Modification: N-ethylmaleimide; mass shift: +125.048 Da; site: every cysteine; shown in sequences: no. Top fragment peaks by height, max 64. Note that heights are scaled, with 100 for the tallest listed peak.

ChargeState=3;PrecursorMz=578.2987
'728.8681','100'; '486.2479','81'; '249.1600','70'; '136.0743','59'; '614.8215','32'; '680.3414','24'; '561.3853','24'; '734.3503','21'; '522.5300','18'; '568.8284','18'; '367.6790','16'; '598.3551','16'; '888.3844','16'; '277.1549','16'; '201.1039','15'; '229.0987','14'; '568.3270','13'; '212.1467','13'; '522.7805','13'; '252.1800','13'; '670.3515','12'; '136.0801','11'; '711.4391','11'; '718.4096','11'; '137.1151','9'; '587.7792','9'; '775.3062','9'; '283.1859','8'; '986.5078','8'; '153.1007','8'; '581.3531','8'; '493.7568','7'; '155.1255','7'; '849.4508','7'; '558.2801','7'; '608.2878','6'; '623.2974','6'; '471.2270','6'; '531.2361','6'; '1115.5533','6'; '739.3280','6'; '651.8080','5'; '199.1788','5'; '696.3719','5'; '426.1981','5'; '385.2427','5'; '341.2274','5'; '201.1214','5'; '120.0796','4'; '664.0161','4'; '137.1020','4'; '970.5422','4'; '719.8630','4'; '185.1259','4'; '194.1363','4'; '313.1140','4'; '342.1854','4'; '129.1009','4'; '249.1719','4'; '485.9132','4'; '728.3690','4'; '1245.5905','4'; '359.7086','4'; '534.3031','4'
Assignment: LYPMIEHMHANLAGK[Label:13C(6)15N(2)]
Match probability: 99%
Also possible: none in contention
Modifications: a heavy SILAC label on K15 | Mass error: +3.6 ppm | Share of listed intensity explained: 62% | Bond coverage: 11 of 14 | Protein match: Polyadenylate-binding protein (pAbp, P21187) | Residues: 576-590
Marked peaks: y1 = 155.13; y2 = 212.15; y3 = 283.19; y6 = 581.35; y7 = 718.41; y7++ = 359.71; y8 = 849.45; y9 = 986.51; y9++ = 493.76; y10 = 1115.55; y10++ = 558.28; y11++ = 614.82; y12++ = 680.34; y13++ = 728.87; y13+++ = 486.25; b2 = 277.15; y1-H2O = 137.12; y2-H2O = 194.14; y13-H2O++ = 719.86; a2 = 249.16; internal PM-CO = 201.10; internal PM = 229.10; internal PMI = 342.19; internal PMIE = 471.23; internal PMIEH = 608.29; internal PMIEHM = 739.33; Imm-Y = 136.07

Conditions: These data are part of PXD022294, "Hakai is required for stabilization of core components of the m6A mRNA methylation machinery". The biological source of the sample is Drosophila melanogaster. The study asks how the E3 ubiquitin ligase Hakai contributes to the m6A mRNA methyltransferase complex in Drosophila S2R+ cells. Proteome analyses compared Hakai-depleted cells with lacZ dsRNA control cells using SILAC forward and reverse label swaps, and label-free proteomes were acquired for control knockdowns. Conditions of this sample: strain: S2R+; material: cells; silac mix: Hakai knockdown (heavy) vs lacZ control knockdown (light), forward. Peptides were produced with trypsin as the protease. Instrument used: Q Exactive Plus. Fragmentation used: HCD.